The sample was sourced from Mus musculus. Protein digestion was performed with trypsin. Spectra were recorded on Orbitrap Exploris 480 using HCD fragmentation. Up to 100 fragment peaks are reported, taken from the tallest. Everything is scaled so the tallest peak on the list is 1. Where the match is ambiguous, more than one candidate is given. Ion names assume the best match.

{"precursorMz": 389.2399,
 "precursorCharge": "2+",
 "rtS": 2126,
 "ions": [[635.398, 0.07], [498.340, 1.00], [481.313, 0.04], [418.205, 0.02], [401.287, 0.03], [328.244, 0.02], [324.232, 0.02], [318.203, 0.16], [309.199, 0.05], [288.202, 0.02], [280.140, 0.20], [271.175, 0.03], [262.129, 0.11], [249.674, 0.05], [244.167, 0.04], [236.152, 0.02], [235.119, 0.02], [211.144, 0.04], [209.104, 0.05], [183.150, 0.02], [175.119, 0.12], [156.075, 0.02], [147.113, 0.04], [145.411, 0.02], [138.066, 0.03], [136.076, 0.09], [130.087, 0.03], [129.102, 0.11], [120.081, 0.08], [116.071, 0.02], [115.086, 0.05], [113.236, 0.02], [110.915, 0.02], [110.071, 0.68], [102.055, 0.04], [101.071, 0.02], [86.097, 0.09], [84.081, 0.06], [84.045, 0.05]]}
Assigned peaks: 86.097 (L/I immonium); 110.071 (H immonium); 115.086 (a2); 175.119 (y1); 183.150 (internal-PI-CO); 209.104 (internal-AH); 211.144 (internal-PI); 235.119 (internal-HP); 249.674 (y4++); 262.129 (b3-H2O); 271.175 (y2-NH3); 280.140 (b3); 288.202 (y2); 318.203 (y5++); 401.287 (y3); 481.313 (y4-NH3); 498.340 (y4); 635.398 (y5)
Likeliest peptide: AAHPILR, 0.99
Monoisotopic mass: 776.4657 Da
Precursor mass error: -0.6 ppm
Explained intensity: 77%
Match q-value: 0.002
From protein: Sorting nexin-6 (Snx6, Q6P8X1)
Residues: 152-158
Neutral mass: 776.465 Da
Termini: one end was not made by the enzyme
Order not fixed by the main ion series: none